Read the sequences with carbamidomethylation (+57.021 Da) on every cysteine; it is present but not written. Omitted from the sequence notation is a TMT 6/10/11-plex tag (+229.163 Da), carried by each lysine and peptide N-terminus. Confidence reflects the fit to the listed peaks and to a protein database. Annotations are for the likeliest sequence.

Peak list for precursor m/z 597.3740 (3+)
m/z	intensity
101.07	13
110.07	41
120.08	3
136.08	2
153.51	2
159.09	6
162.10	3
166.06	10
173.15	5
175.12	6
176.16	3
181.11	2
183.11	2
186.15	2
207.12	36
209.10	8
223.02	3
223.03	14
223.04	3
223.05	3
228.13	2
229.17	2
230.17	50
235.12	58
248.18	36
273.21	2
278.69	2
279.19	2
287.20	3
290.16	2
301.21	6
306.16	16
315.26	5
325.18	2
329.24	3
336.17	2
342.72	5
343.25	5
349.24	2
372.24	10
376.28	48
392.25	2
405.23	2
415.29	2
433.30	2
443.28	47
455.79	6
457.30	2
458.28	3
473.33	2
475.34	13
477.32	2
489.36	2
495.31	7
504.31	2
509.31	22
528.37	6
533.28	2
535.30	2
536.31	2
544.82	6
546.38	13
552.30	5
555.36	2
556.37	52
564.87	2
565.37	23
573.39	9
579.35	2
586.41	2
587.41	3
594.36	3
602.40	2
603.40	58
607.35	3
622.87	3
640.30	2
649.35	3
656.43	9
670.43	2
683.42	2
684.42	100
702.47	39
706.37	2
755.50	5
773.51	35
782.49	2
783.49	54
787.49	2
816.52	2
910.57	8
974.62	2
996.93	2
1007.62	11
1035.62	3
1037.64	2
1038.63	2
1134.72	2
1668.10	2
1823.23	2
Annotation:
376.28: y1
475.34: y2
546.38: y3
603.40: y4
702.47: y5
773.51: y6
910.57: y7
455.79: y7++
1007.62: y8
504.31: y8++
301.21: b1
372.24: b2
443.28: b3
556.37: b4
684.42: b5
783.49: b6
509.31: b8++
544.82: b9++
594.36: b10++
622.87: b11++
528.37: y3-H2O
536.31: b9-NH3++
273.21: a1
415.29: a3
656.43: a5
755.50: a6
181.11: internal HA-CO
207.12: internal PH-CO
209.10: internal HA
228.13: internal QV
235.12: internal PH
306.16: internal PHA
405.23: internal VPHA
533.28: internal PHAVGA
101.07: Q immonium
110.07: H immonium
230.17: cleaved tag
Top hit: AAALQVPHAVGAVK
How sure: confident
Other possibilities: -
Mods: only the fixed ones | Chemical formula: C76[13C]8H142N20[15N]2O20 | Calculated monoisotopic mass: 1789.0980 Da | Neutral mass: 1789.100 Da | Residues the ladder does not order: none

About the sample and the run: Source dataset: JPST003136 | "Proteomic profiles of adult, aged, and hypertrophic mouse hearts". The biological source of the sample is Mus musculus. Conditions of this sample: strain: C57BL/6J; material: heart left ventricle. Protein digestion was performed with trypsin. Instrument and fragmentation method: Q Exactive, HCD.